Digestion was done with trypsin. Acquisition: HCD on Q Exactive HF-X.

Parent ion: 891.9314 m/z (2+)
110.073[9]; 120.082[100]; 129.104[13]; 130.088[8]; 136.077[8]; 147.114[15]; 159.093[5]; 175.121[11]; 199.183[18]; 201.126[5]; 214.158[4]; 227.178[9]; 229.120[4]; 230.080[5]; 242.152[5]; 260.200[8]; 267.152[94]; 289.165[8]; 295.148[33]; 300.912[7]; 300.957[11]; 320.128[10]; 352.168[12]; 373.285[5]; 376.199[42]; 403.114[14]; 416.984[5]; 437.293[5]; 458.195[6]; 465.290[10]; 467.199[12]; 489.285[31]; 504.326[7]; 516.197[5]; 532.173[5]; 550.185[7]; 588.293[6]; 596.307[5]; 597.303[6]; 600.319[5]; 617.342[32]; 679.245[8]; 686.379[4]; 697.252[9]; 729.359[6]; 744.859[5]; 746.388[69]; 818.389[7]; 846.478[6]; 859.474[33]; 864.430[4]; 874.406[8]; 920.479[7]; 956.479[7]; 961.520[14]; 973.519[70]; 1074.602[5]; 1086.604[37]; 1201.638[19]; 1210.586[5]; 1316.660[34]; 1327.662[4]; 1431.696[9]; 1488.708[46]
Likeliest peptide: FFGDN(+0.98)DINIEQLSNR
Certainty: very high, 99%
Modified residues: deamidation on N5 | Monoisotopic mass: 1781.8220 Da | Error: +14.7 ppm | Cleavages seen: 14 of 14 | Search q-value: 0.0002
Marked peaks: 120.082 (immonium F), 175.121 (y1), 201.126 (LS internal), 214.158 (QL-CO internal), 229.120 (DI internal), 242.152 (QL internal), 267.152 (a2), 289.165 (y2), 295.148 (b2), 320.128 (FGD internal), 352.168 (b3), 376.199 (y3), 403.114 (GDN(+0.98)D internal), 458.195 (N(+0.98)DIN internal), 467.199 (b4), 489.285 (y4), 600.319 (y5-NH3), 617.342 (y5), 679.245 (b6-H2O), 697.252 (b6), 729.359 (y6-NH3), 744.859 (y13++), 746.388 (y6), 818.389 (y14++), 859.474 (y7), 973.519 (y8), 1086.604 (y9), 1201.638 (y10), 1316.660 (y11), 1431.696 (y12), 1488.708 (y13)